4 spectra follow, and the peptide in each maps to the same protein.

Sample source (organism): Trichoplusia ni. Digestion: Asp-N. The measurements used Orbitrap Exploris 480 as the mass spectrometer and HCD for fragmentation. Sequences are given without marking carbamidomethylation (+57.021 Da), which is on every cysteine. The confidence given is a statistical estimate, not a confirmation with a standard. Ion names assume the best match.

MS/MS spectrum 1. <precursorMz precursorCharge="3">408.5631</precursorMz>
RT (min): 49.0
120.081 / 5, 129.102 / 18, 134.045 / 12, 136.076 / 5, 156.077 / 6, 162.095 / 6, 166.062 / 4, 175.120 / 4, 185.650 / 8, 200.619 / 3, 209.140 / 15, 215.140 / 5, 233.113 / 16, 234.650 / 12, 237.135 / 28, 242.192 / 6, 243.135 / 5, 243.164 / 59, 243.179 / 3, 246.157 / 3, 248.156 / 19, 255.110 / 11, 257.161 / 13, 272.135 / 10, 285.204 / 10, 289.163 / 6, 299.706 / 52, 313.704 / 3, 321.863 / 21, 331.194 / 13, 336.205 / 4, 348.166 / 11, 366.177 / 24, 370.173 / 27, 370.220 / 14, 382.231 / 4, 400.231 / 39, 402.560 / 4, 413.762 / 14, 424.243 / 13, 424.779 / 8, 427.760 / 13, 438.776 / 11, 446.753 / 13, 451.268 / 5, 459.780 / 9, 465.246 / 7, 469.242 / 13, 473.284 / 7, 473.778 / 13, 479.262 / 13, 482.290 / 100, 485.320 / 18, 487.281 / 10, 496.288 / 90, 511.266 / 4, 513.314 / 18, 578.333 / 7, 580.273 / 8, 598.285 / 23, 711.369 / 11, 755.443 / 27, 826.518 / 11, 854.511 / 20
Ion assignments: y1+ at 134.045, b3++ at 200.619, y2+ at 233.113, b4-H2O++ at 248.156, b2-NH3+ at 255.110, b4++ at 257.161, b2+ at 272.135, b5++ at 313.704, VHV internal at 336.205, EVH-H2O internal at 348.166, EVH internal at 366.177, y3+ at 370.173, y9+++ at 370.220, b3+ at 400.231, prec-H2O+++ at 402.560, b7++ at 427.760, EVHV internal at 465.246, y4+ at 469.242, LEVH internal at 479.262, a4+ at 485.320, b8-H2O++ at 487.281, b8++ at 496.288, b4+ at 513.314, y5-H2O+ at 580.273, y5+ at 598.285, y6+ at 711.369, b6+ at 755.443, a7+ at 826.518, b7+ at 854.511
Top hit: DRKILEVHVD, probability 99%

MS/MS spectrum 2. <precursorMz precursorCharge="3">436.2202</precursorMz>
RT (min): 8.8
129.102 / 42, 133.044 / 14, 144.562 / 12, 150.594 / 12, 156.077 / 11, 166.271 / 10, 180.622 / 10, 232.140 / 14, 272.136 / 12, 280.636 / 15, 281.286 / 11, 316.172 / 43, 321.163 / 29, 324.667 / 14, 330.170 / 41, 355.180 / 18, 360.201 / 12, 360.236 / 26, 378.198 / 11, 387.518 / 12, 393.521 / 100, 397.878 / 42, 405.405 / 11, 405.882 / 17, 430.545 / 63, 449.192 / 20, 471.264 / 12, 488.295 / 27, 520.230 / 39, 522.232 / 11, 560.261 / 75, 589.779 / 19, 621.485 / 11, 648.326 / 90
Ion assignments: y1-H2O+ at 129.102, immonium C(cam) at 133.044, y3++ at 180.622, b2+ at 272.136, b4++ at 280.636, b5-H2O++ at 321.163, y5++ at 324.667, b5++ at 330.170, y3+ at 360.236, y9+++ at 397.878, prec-NH3+++ at 430.545, y4-NH3+ at 471.264, y4+ at 488.295, b4+ at 560.261, y5+ at 648.326
Top hit: DRCKVCQGRK, probability 99%

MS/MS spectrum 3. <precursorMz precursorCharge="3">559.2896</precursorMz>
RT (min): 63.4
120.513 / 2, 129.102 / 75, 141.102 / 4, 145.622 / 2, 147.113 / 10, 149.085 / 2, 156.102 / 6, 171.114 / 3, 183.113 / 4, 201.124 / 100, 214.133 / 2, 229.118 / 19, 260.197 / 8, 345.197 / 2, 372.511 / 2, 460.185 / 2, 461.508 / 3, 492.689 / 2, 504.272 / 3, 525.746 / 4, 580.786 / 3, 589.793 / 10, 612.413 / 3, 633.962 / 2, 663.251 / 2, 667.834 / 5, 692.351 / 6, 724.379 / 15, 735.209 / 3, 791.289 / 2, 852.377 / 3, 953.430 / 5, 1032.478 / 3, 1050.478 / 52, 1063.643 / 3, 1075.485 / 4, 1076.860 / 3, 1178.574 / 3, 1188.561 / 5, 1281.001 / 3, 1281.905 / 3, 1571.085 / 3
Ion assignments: y1-H2O+ at 129.102, y1+ at 147.113, LG internal at 171.114, a2+ at 201.124, b2+ at 229.118, y2+ at 260.197, PTCT internal at 460.185, y4+ at 504.272, y9++ at 525.746, y10-H2O++ at 580.786, y10++ at 589.793, y12++ at 667.834, y6+ at 692.351, y13++ at 724.379, y7+ at 852.377, y8+ at 953.430, y9-H2O+ at 1032.478, y9+ at 1050.478, y10+ at 1178.574
Top hit: DILGVKPTCTSDELK, probability 99%

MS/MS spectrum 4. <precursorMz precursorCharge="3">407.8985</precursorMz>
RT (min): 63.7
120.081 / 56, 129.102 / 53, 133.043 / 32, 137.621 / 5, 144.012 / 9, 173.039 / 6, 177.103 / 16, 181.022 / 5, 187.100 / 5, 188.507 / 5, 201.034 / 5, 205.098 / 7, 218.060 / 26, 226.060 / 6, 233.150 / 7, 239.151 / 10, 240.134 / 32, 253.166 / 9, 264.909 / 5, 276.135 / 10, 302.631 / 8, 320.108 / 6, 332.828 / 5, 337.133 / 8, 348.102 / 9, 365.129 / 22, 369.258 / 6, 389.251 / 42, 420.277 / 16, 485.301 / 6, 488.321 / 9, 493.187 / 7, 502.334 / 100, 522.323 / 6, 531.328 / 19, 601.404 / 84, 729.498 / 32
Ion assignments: immonium F at 120.081, a1+ at 133.043, GF-CO internal at 177.103, GF internal at 205.098, b2+ at 218.060, y2+ at 233.150, FQ internal at 276.135, b5-NH3++ at 302.631, a3+ at 337.133, b3+ at 365.129, y3+ at 389.251, y7-H2O++ at 420.277, b4+ at 493.187, y4+ at 502.334, y9-H2O++ at 522.323, y9++ at 531.328, y5+ at 601.404, y6+ at 729.498
Top hit: CGFQKVIRTL, probability 99%

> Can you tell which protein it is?
DnaJ homolog subfamily A member 1 (LOC113500490, A0A7E5W8U8).

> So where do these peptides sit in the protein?
DILGVKPTCTSDELK (9-23), DRCKVCQGRK (197-206), DRKILEVHVD (210-219), CGFQKVIRTL (277-286).

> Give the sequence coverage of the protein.
In residues: 45 of 404, or 11%.